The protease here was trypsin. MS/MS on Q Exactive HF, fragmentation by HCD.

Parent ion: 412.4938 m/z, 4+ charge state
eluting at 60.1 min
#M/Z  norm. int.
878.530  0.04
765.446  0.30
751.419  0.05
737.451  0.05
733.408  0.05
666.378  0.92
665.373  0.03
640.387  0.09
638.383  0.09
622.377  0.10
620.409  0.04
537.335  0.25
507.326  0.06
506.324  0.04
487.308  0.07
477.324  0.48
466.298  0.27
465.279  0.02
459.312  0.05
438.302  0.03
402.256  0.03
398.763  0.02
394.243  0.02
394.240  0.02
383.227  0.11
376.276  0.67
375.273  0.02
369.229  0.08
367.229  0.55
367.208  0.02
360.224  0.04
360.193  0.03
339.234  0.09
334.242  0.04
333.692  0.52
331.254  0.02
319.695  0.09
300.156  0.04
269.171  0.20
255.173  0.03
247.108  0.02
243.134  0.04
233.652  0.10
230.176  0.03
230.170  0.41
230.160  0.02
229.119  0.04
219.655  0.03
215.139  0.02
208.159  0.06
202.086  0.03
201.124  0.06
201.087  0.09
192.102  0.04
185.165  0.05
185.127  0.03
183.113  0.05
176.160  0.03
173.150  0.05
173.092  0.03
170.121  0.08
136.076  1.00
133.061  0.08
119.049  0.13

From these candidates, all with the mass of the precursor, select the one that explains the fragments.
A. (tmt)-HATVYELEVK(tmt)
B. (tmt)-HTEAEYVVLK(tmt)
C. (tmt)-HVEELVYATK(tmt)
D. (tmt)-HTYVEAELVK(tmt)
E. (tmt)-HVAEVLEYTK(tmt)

Answer: E ((tmt)-HVAEVLEYTK(tmt)). Matching b and y ions: 4 for A, 2 for B, 5 for C, 2 for D and 13 for E.

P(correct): 0.99
Peaks accounted for: Y immonium = 136.076 | int AE-CO = 173.092 | int AE = 201.087 | int EV-CO = 201.124 | int LE-CO = 215.139 | int EV = 229.119 | y2-H2O 2+ = 230.160 | whole tag = 230.170 | b2 2+ = 233.652 | int LE = 243.134 | b3 2+ = 269.171 | int VAE = 300.156 | b4 2+ = 333.692 | a1 = 339.234 | b1 = 367.229 | y1 = 376.276 | b5 2+ = 383.227 | a2 = 438.302 | y2-H2O = 459.312 | b2 = 466.298 | y2 = 477.324 | b3 = 537.335 | y3-H2O = 622.377 | a4 = 638.383 | y3 = 640.387 | b4 = 666.378 | a5 = 737.451 | y4-H2O = 751.419 | b5 = 765.446 | b6 = 878.530